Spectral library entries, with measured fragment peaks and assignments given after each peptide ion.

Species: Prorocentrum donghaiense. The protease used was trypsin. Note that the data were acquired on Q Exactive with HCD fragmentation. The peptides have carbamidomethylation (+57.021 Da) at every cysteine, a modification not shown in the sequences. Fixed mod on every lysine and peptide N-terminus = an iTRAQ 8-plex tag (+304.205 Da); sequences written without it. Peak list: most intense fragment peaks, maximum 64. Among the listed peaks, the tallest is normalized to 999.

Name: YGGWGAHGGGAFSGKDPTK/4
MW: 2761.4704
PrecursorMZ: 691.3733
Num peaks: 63
101.07 26
110.07 999 Imm-H
127.09 39
130.07 59
136.08 118 Imm-Y
139.09 136
141.09 163
141.10 96
143.10 170
143.11 38
145.10 165
145.11 125
147.11 247
149.12 109
154.05 125
157.10 42
159.09 57 Imm-W
159.10 102
160.09 111
161.11 101
163.10 131
163.11 113
165.12 130
166.10 129
170.10 52
174.13 157
175.12 166
201.18 737
203.18 284
205.19 136
219.19 515
221.19 194
223.20 105
243.11 27
248.11 29
249.13 30
259.09 100
305.21 286 whole tag
323.22 122
376.24 30
388.28 27
388.60 27
451.32 318 y(1)+
460.26 36
468.27 159 b(1)+
469.15 128
471.16 239
517.26 43 b(7)++
552.36 48 y(2)+
582.32 109 b(3)+
603.29 50
620.34 31
638.31 45 b(11)++
649.42 316 y(3)+
660.04 105
728.65 32
820.42 56
825.41 160 b(5)+
826.40 31
865.48 121 y(12)++
868.45 58
896.45 227 b(6)+
1081.55 41
Certainty: confident, 99%

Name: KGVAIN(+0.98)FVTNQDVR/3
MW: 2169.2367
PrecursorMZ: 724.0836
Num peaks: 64
101.07 56 Imm-Q
104.05 64
110.07 197
130.06 303
136.08 126
139.09 69
141.09 123
141.10 131
143.10 248
145.10 146
145.11 159
147.11 242
149.12 61
158.09 89 y(1)-NH3+
159.09 299
159.10 62
161.11 131
163.10 54
163.11 122
166.10 65
175.12 349 y(1)+
182.08 85
201.18 599
203.18 224
205.19 103
219.19 459
221.19 165
223.20 93
274.19 999 y(2)+
305.21 176 whole tag
323.22 102
327.20 52
369.26 211 b(1)++
397.77 221 b(2)++
418.29 81
433.30 357
446.80 54
447.30 310 b(3)++
451.31 198
459.28 91
468.82 77
482.82 364 b(4)++
525.37 53
539.36 73 b(5)++
596.38 76
596.88 478 b(6)++
649.34 53
670.41 170 b(7)++
719.94 88 b(8)++
732.36 220 y(6)+
761.94 68 b(9)-NH3++
831.42 95 y(7)+
904.50 74
922.52 56
933.52 149
977.02 69
978.50 222 y(8)+
1004.56 51
1015.56 50
1048.57 65
1093.53 168 y(9)+
1206.61 84 y(10)+
1277.64 154 y(11)+
1433.75 109 y(13)+
Certainty: confident, 99%